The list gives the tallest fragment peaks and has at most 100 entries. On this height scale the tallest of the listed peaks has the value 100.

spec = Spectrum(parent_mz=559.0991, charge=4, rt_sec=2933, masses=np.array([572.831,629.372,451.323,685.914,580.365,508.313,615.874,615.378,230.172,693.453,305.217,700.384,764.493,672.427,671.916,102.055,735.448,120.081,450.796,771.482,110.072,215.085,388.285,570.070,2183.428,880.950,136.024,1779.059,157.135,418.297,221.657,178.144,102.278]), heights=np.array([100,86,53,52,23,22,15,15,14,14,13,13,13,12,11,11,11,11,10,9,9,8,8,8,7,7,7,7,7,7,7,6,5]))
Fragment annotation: 451.323 [y1], 580.365 [y2], 693.453 [y3], 764.493 [y4], 450.796 [b2++], 508.313 [b3++], 572.831 [b4++], 629.372 [b5++], 685.914 [b6++], 735.448 [b7++], 102.055 [imm. E], 305.217 [whole tag]
Best candidate: (tmtpro)-YK(tmtpro)DEILVALEK(tmtpro)
Reliability: confident, 99%
Explained intensity: 68%
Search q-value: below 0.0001
From protein: Plexin-A1 (Plxna1, P70206)
Position in protein: 1860-1870
Species: Mus musculus
Neutral mass: 2232.367 Da
Residues whose order the peaks leave open: Y1-K2

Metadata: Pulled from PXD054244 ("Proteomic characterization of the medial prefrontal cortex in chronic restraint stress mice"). The sample was prepared from Mus musculus. Chronic restraint stress was used to model depression in mice, and proteins of the medial prefrontal cortex were compared between stressed and control mice by TMT-labelled quantitative proteomics. Differential proteins were analysed for functional enrichment, pointing to synaptic function, autophagy and Wnt2b/beta-catenin signalling. Recorded for this sample: material: medial prefrontal cortex. The digestion used trypsin. Spectra from Orbitrap Fusion Lumos.